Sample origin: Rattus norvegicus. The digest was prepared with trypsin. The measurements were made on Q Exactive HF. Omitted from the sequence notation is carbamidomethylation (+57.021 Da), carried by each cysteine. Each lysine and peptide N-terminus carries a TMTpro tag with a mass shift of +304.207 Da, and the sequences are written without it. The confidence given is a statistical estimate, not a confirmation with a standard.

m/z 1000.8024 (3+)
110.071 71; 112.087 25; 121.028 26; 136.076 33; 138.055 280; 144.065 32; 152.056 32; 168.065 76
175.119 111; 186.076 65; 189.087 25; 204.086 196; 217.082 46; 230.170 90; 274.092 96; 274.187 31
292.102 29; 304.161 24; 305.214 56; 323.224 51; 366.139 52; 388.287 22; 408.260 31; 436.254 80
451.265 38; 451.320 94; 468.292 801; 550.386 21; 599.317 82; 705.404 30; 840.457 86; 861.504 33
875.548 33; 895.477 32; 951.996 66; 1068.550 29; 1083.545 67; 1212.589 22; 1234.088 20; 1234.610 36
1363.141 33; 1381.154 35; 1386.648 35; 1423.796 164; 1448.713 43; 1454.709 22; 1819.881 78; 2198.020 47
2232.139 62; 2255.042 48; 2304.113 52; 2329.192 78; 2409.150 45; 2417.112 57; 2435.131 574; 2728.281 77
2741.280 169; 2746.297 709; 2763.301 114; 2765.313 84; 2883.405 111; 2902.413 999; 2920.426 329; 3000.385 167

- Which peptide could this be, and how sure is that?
  MYLQQDELEEEEAERGPT(+79.97)PPVR
Assignment confidence: near certain, 99%
Other contenders: none close

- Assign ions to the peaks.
  175.119 y1; 274.187 y2; 468.292 y4; 436.254 b1; 599.317 b2; 840.457 b4; 1083.545 b6; 1212.589 b7; 1454.709 b9; 2198.020 b15; 2255.042 b16; 451.265 y4-NH3; 705.404 y7-H3PO4; 861.504 y8-H3PO4; 1448.713 y13-H3PO4; 1819.881 y16-H3PO4; 2304.113 y20-H3PO4; 1234.088 y21-H3PO4++; 2435.131 b18-H3PO4; 408.260 a1; 3000.385 parent; 112.087 imm(R-NH3); 136.076 imm(Y); 305.214 intact tag

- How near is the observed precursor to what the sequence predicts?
  Compared with the calculated m/z (1000.8042), the error amounts to -1.8 ppm.

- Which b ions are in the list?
  b1, b2, b4, b6, b7, b9, b15 and b16.

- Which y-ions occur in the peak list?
  y1, y2 and y4.